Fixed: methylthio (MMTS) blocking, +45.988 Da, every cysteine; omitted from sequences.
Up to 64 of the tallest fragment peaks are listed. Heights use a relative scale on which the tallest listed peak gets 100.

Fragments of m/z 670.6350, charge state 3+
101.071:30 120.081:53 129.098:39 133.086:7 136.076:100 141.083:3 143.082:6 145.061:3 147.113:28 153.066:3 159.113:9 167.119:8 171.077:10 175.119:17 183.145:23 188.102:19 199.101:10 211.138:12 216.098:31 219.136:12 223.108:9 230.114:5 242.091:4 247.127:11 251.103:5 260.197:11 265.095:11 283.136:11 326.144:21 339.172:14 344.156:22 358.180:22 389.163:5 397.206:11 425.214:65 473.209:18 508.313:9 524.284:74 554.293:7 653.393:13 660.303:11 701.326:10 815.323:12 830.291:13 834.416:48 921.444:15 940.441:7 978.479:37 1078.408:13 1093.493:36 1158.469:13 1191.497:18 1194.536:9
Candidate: NTQPIM[Oxidation]DTDGS[Formyl]YFVYSK (0.30); else NTQPIM[Oxidation]DTDGSYFVYS[Formyl]K (0.30)
Neutral mass: 2008.883 Da
Peak annotations (top candidate):
immonium Q 101.071
immonium F 120.081
immonium Y 136.076
y1 147.113
a2 188.102
b2 216.098
b3-H2O 326.144
b3 344.156
int. PIM[Oxidation] 358.180
y3 397.206
int. PIM[Oxidation]D 473.209
b5 554.293
b6 701.326
y7 921.444
y9 1093.493
y10 1194.536

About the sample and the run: Proteins were proteolysed with trypsin. Spectrometer: LTQ Orbitrap Elite.